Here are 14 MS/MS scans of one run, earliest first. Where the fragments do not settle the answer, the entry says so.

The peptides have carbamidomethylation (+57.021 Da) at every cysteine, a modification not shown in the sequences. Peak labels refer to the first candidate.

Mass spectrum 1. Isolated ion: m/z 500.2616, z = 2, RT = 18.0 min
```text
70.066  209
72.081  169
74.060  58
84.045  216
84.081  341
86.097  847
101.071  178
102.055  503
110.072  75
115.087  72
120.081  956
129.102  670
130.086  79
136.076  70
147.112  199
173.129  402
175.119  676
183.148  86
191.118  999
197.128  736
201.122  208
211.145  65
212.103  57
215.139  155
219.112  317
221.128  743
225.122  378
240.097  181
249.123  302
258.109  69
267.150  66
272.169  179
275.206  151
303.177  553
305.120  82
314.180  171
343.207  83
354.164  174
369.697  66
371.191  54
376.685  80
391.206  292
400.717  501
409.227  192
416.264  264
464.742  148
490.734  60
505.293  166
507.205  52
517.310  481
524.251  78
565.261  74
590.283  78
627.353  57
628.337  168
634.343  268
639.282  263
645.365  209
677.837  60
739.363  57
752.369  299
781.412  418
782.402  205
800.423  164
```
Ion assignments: 147.11 y1 +K, 275.21 y2 +K, 505.29 y4 +TE, 634.34 y5 +E, 781.41 y6 +F, 391.21 y6(2+), 464.74 y7(2+) +F, 219.11 b2 +AF, 129.10 y1-H2O, 130.09 y1-NH3, 191.12 a2, 507.21 int. FETE, 74.06 immonium T, 84.05 immonium E-H2O, 84.08 immonium K-NH3, 102.06 immonium E, 120.08 immonium F
Sequence: AFFETEKK
Chance of being right: 95%
Formula: C47H70N10O14; Protein's organism: Psylliodes chrysocephalus; Observed mass: 998.509 Da

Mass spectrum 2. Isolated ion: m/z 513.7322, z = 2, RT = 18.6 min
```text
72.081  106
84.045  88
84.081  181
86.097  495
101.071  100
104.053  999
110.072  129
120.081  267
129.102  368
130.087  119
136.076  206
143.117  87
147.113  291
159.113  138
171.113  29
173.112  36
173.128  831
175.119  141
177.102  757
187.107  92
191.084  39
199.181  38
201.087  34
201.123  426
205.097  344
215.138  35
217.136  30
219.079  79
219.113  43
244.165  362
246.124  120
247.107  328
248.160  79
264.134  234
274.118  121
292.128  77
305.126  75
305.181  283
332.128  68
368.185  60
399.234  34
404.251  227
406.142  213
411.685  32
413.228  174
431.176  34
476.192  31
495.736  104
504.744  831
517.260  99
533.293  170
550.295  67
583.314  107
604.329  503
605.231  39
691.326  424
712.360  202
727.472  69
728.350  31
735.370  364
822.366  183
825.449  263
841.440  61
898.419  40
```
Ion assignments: 147.11 y1 +K, 244.17 y2 +P, 517.26 y5 +GSE, 691.33 y7 +SS, 822.37 y8 +M, 411.69 y8(2+), 205.10 b2 +GF, 129.10 y1-H2O, 130.09 y1-NH3, 177.10 a2, 84.05 immonium E-H2O, 84.08 immonium K-NH3, 104.05 immonium M, 120.08 immonium F
Sequence: GFMSSGSEPK
Chance of being right: 75%
Observed mass: 1025.450 Da
Probably co-isolated: QYMAEVGTK, charge 2, m/z 513.75; its peaks: 248.16 y2, 292.13 b2, 305.18 y3, 404.25 y4, 533.29 y5, 604.33 y6, 735.37 y7

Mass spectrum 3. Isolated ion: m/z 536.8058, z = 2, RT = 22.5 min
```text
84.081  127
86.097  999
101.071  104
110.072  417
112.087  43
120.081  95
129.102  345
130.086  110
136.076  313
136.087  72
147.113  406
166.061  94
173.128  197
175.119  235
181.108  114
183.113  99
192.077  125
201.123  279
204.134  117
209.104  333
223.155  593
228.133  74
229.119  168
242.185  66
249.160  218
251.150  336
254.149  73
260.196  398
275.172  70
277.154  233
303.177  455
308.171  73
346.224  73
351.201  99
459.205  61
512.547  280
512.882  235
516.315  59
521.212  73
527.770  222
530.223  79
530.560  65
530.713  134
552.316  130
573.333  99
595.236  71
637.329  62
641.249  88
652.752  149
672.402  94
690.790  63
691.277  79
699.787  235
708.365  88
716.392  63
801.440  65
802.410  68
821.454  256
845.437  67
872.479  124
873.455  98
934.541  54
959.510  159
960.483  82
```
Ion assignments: 147.11 y1 +K, 275.17 y2 +Q, 573.33 y5 +ANI, 672.40 y6 +V, 801.44 y7 +E, 872.48 y8 +A, 959.51 y9 +S, 201.12 b2 +IS, 129.10 y1-H2O, 130.09 y1-NH3, 183.11 b2-H2O, 254.15 b3-H2O, 173.13 a2, 84.08 immonium K-NH3, 86.10 immonium L/I, 101.07 immonium Q
Sequence: ISAEVANIQK
Chance of being right: 95%
Formula: C46H81N13O16; Protein's organism: Psylliodes chrysocephalus; Observed mass: 1071.597 Da

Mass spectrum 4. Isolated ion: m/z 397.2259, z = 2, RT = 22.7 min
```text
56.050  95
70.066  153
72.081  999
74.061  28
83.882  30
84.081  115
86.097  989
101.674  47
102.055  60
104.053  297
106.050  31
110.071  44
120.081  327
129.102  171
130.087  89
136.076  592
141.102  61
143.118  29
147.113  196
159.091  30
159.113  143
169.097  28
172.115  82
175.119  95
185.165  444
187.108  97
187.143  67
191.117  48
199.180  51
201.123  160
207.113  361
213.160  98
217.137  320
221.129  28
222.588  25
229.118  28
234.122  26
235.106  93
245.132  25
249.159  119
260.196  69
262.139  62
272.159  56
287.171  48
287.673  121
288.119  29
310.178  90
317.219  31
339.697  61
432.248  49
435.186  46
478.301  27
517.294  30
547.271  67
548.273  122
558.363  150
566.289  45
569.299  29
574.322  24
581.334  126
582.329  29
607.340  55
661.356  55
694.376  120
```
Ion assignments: 147.11 y1 +K, 260.20 y2 +I, 478.30 y4 +AF, 607.34 y5 +E, 694.38 y6 +S, 187.11 b2 +VS, 129.10 y1-H2O, 130.09 y1-NH3, 169.10 b2-H2O, 159.11 a2, 288.12 int. SEA, 435.19 int. SEAF, 72.08 immonium V, 84.08 immonium K-NH3, 86.10 immonium L/I, 102.06 immonium E, 120.08 immonium F
Sequence: VSEAFIK
Chance of being right: 80%
Observed mass: 792.437 Da

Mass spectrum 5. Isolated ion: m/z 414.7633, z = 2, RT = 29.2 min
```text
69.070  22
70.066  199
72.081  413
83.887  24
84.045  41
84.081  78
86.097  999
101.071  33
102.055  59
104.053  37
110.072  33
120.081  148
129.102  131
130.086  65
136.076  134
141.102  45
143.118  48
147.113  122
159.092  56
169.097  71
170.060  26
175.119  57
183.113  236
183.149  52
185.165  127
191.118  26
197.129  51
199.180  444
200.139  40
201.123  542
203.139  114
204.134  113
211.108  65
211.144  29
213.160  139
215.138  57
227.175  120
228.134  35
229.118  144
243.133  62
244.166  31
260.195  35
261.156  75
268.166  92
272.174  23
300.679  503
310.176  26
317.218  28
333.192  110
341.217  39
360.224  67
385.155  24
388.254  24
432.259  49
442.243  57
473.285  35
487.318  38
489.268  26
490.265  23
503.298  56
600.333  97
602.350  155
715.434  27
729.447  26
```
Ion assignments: 147.11 y1 +K, 204.13 y2 +G, 261.16 y3 +G, 360.22 y4 +V, 489.27 y5 +E, 602.35 y6 +L, 715.43 y7 +I, 227.18 b2 +II, 129.10 y1-H2O, 130.09 y1-NH3, 199.18 a2, 72.08 immonium V, 84.05 immonium E-H2O, 84.08 immonium K-NH3, 86.10 immonium L/I, 102.06 immonium E
Sequence: IILEVGGK
Chance of being right: 95%
Formula: C38H69N9O11; Protein's organism: Psylliodes chrysocephalus; Observed mass: 827.512 Da

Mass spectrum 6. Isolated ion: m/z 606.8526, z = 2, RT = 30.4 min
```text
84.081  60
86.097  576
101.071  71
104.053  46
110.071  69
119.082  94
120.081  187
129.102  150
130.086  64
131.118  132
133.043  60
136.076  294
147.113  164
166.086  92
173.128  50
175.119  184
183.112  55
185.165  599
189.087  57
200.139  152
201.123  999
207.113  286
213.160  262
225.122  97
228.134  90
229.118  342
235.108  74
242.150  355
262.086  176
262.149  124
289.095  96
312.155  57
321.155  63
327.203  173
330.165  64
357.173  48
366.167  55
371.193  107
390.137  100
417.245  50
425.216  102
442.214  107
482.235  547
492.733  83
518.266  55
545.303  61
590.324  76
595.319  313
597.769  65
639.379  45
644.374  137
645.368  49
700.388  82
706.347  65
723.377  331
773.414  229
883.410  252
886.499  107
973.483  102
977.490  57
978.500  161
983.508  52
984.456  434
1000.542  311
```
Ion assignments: 147.11 y1 +K, 417.25 y4 +NGV, 545.30 y5 +Q, 644.37 y6 +V, 773.41 y7 +E, 886.50 y8 +L, 1000.54 y9 +N, 213.16 b2 +LV, 327.20 b3 +N, 129.10 y1-H2O, 130.09 y1-NH3, 983.51 y9-NH3, 185.17 a2, 84.08 immonium K-NH3, 86.10 immonium L/I, 101.07 immonium Q
Sequence: LVNLEVQNGVK
Chance of being right: 99%
Formula: C53H93N15O17; Protein's organism: Psylliodes chrysocephalus; Observed mass: 1211.691 Da
Probably co-isolated: DITCQIGYSR, charge 2, m/z 606.79; its peaks: 175.12 y1, 229.12 b2, 262.15 y2, 330.17 b3, 425.22 y3, 482.24 y4, 595.32 y5, 723.38 y6, 883.41 y7, 984.46 y8

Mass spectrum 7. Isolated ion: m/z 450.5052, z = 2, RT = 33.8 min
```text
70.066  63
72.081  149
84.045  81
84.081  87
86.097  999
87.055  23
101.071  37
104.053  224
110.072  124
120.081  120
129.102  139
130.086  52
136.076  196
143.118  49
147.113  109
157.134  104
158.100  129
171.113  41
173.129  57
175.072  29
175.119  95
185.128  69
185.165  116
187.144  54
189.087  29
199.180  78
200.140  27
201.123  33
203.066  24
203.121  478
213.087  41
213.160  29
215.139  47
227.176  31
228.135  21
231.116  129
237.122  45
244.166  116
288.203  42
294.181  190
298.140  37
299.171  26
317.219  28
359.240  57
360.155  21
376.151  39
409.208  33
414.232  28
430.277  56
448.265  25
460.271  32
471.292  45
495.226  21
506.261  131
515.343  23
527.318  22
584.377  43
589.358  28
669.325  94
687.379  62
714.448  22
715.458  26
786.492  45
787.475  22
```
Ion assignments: no ion series assigned
Sequence: no peptide assigned
Observed mass: 898.996 Da

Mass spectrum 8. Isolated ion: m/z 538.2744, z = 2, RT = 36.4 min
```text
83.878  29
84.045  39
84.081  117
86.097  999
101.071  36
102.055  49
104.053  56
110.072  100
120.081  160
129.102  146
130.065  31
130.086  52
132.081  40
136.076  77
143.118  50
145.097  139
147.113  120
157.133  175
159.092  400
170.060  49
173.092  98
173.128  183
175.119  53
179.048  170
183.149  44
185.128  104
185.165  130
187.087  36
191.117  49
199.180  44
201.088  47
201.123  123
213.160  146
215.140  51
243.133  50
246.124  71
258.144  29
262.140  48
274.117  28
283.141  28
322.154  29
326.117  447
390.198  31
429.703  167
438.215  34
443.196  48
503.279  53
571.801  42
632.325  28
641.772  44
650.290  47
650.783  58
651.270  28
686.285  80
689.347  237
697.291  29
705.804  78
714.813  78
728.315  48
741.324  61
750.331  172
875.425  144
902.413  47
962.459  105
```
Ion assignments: 147.11 y1 +K, 262.14 y2 +D, 390.20 y3 +Q, 503.28 y4 +L, 632.33 y5 +E, 689.35 y6 +G, 875.43 y7 +W, 438.22 y7(2+), 962.46 y8 +S, 201.12 b2 +LS, 129.10 y1-H2O, 130.09 y1-NH3, 429.70 y7-NH3(2+), 173.13 a2, 215.14 int. EL-CO, 243.13 int. EL, 246.12 int. SW-CO, 274.12 int. SW, 84.05 immonium E-H2O, 84.08 immonium K-NH3, 86.10 immonium L/I, 101.07 immonium Q, 102.06 immonium E, 159.09 immonium W
Sequence: LSWGELQDK
Chance of being right: 99%
Formula: C48H74N12O16; Protein's organism: Psylliodes chrysocephalus; Observed mass: 1074.534 Da

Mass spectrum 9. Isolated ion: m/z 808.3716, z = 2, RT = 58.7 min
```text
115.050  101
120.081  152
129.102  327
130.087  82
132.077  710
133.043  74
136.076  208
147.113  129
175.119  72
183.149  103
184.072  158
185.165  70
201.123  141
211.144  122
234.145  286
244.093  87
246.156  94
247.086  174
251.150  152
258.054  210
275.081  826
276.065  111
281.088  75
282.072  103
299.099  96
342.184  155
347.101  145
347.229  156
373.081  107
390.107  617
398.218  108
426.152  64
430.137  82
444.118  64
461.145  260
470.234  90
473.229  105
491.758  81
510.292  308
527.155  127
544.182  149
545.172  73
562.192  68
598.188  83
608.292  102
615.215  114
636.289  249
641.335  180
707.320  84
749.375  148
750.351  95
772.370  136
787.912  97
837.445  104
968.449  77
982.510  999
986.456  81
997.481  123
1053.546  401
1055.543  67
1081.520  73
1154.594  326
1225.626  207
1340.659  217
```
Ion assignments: no ion series assigned
Sequence: not identified
Observed mass: 1614.729 Da

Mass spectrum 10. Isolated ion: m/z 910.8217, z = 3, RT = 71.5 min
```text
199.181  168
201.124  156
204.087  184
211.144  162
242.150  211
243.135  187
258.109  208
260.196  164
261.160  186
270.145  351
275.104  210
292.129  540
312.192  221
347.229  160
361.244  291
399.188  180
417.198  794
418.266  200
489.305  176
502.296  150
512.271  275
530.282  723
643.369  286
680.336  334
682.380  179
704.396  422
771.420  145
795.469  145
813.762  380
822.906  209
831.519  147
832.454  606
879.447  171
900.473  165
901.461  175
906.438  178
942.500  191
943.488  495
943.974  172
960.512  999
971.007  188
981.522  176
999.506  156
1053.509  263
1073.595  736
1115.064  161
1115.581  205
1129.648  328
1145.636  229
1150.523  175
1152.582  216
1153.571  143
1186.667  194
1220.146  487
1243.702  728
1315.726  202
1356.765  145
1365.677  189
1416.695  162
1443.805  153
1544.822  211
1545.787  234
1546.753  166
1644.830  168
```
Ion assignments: 260.20 y2 +IK, 361.24 y3 +T, 489.31 y4 +Q, 704.40 y6 +NT, 832.45 y7 +Q, 960.51 y8 +Q, 1073.60 y9 +I, 1186.67 y10 +L, 1243.70 y11 +G, 1356.77 y12 +L, 1443.81 y13 +S, 417.20 b4, 530.28 b5 +I, 643.37 b6 +I, 771.42 b7 +Q, 900.47 b8 +E, 942.50 y8-H2O, 943.49 y8-NH3, 270.15 b3-H2O, 399.19 b4-H2O, 512.27 b5-H2O, 201.12 int. SI, 242.15 int. IQ, 243.14 int. IE, 258.11 int. QE
Sequence: SSIEIIQEGTQTSLGLIQQNTQTIK
Chance of being right: 99%
Formula: C116H200N32O43; Protein's organism: Psylliodes chrysocephalus; Observed mass: 2729.443 Da

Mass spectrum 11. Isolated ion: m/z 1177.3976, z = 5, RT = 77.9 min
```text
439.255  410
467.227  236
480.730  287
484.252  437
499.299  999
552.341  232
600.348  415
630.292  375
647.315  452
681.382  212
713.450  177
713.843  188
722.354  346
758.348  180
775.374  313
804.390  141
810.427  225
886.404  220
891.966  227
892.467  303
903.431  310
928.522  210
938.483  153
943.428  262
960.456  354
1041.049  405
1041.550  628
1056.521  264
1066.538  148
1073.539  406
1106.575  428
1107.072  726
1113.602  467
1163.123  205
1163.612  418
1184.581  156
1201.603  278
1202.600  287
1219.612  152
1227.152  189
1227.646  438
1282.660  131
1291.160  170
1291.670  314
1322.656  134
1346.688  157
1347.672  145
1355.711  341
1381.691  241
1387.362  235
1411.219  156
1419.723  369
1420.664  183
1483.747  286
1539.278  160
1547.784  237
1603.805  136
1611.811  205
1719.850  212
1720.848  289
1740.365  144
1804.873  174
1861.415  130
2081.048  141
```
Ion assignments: no ion series assigned
Sequence: none found
Observed mass: 5881.952 Da

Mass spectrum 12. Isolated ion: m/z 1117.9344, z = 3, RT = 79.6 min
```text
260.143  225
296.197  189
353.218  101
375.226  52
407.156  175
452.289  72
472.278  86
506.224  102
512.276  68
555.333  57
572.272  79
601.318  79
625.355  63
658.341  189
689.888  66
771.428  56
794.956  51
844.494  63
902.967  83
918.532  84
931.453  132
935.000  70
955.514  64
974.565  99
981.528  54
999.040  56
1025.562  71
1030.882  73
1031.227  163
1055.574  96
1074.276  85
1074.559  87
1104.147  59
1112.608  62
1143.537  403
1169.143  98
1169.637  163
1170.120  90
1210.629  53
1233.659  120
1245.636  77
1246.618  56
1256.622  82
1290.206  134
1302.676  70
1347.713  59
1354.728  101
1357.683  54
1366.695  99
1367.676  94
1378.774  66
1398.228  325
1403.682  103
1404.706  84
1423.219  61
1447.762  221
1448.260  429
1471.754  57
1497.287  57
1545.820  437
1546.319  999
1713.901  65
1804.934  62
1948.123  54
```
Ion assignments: no ion series assigned
Sequence: no peptide assigned
Observed mass: 3350.781 Da

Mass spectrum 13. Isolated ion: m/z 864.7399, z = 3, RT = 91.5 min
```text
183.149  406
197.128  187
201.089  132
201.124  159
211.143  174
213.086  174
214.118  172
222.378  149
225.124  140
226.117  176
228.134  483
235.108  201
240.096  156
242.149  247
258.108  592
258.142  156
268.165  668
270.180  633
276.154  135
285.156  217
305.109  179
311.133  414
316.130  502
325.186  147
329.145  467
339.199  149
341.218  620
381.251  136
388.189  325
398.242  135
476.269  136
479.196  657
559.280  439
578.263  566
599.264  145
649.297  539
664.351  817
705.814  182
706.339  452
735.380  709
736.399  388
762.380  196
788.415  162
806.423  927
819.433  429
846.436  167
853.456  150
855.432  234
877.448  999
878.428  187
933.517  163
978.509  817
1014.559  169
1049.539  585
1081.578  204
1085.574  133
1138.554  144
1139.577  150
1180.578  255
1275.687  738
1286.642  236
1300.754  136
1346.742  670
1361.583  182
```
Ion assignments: no ion series assigned
Sequence: none found
Observed mass: 2591.198 Da

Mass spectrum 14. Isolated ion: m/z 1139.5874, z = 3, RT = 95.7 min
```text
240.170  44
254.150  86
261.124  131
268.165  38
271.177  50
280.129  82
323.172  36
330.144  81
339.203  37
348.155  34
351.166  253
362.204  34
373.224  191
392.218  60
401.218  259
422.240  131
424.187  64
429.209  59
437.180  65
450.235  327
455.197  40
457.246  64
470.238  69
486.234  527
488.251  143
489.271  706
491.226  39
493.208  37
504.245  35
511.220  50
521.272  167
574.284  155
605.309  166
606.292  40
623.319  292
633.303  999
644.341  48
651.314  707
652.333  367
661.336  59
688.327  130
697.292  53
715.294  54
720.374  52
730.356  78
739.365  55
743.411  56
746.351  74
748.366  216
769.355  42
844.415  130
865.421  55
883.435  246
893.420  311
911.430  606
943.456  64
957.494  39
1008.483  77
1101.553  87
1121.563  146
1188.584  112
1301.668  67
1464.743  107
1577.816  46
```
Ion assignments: no ion series assigned
Sequence: no reliable match
Observed mass: 3415.740 Da

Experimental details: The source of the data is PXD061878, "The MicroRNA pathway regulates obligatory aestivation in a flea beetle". Organism of origin: Psylliodes chrysocephalus. The sample: material: whole body, adult females (pool of 4). Proteolytic enzyme: trypsin. Instrument: Q Exactive, HCD.